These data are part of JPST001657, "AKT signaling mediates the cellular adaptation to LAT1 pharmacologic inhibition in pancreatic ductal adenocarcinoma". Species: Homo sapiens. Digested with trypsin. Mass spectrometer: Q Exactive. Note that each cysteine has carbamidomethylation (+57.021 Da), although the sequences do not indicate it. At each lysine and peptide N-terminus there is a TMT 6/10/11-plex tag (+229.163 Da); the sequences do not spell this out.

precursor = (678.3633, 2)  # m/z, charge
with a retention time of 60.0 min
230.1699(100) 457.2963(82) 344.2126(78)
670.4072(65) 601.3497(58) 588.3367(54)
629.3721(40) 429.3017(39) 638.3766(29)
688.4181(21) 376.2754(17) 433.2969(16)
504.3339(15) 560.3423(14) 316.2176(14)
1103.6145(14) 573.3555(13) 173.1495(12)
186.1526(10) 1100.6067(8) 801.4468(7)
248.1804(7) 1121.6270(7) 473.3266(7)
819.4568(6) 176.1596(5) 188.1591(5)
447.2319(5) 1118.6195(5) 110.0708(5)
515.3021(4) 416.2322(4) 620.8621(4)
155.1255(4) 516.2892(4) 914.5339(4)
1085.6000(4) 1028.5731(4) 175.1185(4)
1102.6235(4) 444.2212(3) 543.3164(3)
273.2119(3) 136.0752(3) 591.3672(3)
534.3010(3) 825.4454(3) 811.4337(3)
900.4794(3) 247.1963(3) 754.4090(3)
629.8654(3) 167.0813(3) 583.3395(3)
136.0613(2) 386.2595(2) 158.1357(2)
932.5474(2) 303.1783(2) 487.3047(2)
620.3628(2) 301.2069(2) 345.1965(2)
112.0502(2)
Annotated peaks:
y1 376.2754
y2 433.2969
y3 504.3339
b1 344.2126
b2 457.2963
b3 588.3367
y3-NH3 487.3047
y4-H3PO4 573.3555
y5-H3PO4 670.4072
y6-H3PO4 801.4468
y7-H3PO4 914.5339
b5-H3PO4 754.4090
b6-H3PO4 825.4454
a1 316.2176
a2 429.3017
a3 560.3423
prec-H3PO4²⁺ 629.3721
intact tag 230.1699
Proposed peptide: NLMPS(+79.97)AGK
Reliability: very high, 99%
Modified residues: phosphorylation on S5; Share of listed intensity explained: 66%; Backbone bonds with an ion: 6 of 7; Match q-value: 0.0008; Organism: Homo sapiens; Residues the ladder does not order: P4-S5